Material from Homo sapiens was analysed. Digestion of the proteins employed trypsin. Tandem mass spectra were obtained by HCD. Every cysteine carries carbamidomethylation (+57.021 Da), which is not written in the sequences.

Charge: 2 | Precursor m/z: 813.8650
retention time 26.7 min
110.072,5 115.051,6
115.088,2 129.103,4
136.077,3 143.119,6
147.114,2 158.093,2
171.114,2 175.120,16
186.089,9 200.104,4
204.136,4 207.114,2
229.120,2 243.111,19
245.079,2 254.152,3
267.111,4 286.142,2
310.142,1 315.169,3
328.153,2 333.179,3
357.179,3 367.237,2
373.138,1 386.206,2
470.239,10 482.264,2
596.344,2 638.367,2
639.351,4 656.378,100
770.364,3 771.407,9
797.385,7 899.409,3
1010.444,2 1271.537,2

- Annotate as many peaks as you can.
  y1: 147.114
y2: 204.136
y3: 333.179
y4: 470.239
y6: 770.364
y7: 899.409
y10: 1271.537
b1: 115.051
b2: 186.089
b3: 243.111
y1-H2O: 129.103
y3-H2O: 315.169
y8-NH3: 1010.444
a2: 158.093
internal GID: 286.142
internal AGID: 357.179
internal DEQ: 373.138
immonium H: 110.072

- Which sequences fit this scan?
  [Carbamyl]-AAGIDEQENWHEGK [0.99]

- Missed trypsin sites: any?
  Zero.

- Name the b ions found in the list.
  b1, b2 and b3.

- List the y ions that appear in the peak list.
  y1, y2, y3, y4, y6, y7 and y10.